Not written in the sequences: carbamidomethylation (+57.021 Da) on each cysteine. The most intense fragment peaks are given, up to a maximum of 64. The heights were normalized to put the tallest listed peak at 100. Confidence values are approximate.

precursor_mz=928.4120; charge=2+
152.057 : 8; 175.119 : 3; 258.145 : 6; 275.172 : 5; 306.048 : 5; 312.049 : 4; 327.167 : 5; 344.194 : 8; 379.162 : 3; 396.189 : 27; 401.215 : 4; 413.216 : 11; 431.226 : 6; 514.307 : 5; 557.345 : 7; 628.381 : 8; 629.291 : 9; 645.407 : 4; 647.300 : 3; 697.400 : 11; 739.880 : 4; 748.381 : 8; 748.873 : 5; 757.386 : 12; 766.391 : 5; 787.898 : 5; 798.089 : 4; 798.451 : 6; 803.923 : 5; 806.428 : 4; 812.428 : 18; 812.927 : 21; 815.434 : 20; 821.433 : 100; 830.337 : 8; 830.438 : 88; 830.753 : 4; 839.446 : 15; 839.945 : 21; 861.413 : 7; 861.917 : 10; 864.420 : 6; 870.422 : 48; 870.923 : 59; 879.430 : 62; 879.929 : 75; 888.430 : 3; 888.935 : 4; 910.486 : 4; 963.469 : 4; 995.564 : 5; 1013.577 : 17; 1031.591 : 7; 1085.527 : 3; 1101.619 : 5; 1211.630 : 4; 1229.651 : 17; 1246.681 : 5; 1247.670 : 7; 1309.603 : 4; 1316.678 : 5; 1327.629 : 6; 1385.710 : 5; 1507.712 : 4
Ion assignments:
275.172 → y2 +QK
557.345 → b5
628.381 → b6 +A
1327.629 → b12
258.145 → y2-NH3
344.194 → y3-H3PO4
431.226 → y4-H3PO4
647.300 → y6-H3PO4
963.469 → y9-H3PO4
697.400 → b7-H3PO4
798.451 → b8-H3PO4
1013.577 → b10-H3PO4
1229.651 → b12-H3PO4
1309.603 → b12-H2O
1316.678 → b13-H3PO4
879.430 → p-H3PO4++
879.929 → p-H3PO4++ isotope
Matches: {"LSSLRAS(+79.97)TSKSESS(+79.97)QK": 0.80, "anything else": 0.20}
Precursor neutral mass: 1854.809 Da

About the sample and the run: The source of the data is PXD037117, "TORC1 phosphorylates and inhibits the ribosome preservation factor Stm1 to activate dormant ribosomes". Organisms in this study: Saccharomyces cerevisiae and Homo sapiens. Recorded for this sample: extract: phosphopeptides (Fe(III)-IMAC enrichment). Note that the instrument was Orbitrap Fusion Lumos.